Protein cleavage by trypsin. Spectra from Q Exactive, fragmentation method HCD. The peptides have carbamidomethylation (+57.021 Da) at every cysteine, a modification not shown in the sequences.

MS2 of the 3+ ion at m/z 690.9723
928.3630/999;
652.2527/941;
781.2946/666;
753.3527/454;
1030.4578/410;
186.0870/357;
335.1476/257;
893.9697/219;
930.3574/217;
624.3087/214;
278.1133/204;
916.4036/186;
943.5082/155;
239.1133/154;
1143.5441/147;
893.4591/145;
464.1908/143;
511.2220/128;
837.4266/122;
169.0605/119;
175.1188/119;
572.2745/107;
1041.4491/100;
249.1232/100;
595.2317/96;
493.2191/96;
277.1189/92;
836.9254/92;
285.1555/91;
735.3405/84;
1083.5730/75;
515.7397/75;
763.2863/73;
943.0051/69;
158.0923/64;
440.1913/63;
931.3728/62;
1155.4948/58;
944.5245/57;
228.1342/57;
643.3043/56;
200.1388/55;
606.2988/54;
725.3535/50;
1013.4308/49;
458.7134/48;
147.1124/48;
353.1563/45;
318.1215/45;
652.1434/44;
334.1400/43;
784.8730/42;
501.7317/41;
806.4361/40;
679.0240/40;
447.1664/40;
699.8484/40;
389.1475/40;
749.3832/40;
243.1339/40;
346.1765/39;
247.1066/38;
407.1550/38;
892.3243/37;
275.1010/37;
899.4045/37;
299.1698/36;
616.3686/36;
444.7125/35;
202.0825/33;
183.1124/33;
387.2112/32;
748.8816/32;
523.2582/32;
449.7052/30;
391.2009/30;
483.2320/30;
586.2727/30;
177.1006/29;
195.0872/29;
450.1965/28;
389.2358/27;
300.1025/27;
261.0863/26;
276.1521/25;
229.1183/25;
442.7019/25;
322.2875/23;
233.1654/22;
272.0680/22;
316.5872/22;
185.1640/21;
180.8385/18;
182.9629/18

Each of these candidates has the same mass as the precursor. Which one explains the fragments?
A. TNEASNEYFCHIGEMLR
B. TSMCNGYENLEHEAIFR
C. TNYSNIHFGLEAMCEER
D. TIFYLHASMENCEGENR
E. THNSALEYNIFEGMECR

It's E: THNSALEYNIFEGMECR. Totals of matched b and y ions: 1 for A, 1 for B, 1 for C, 1 for D and 19 for E.

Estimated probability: 99%
Peak identities: {"175.1188": "y(1)", "335.1476": "y(2)", "464.1908": "y(3)", "595.2317": "y(4)", "652.2527": "y(5)", "781.2946": "y(6)", "928.3630": "y(7)", "1041.4491": "y(8)", "1155.4948": "y(9)", "239.1133": "b(2)", "353.1563": "b(3)", "440.1913": "b(4)", "511.2220": "b(5)", "624.3087": "b(6)", "753.3527": "b(7)", "458.7134": "b(8)^2+", "1030.4578": "b(9)", "1143.5441": "b(10)", "572.2745": "b(10)^2+", "158.0923": "y(1)-17", "318.1215": "y(2)-17", "447.1664": "y(3)-17", "763.2863": "y(6)-18", "493.2191": "b(5)-18", "606.2988": "b(6)-18", "735.3405": "b(7)-18", "449.7052": "b(8)-18^2+", "450.1965": "b(8)-17^2+", "1013.4308": "b(9)-17", "483.2320": "a(5)", "725.3535": "a(7)", "200.1388": "int. NI-28", "202.0825": "int. NS", "228.1342": "int. NI", "243.1339": "int. LE", "249.1232": "int. FE-28", "277.1189": "int. FE", "278.1133": "int. YN", "334.1400": "int. FEG", "389.1475": "int. EYN-18", "407.1550": "int. EYN"}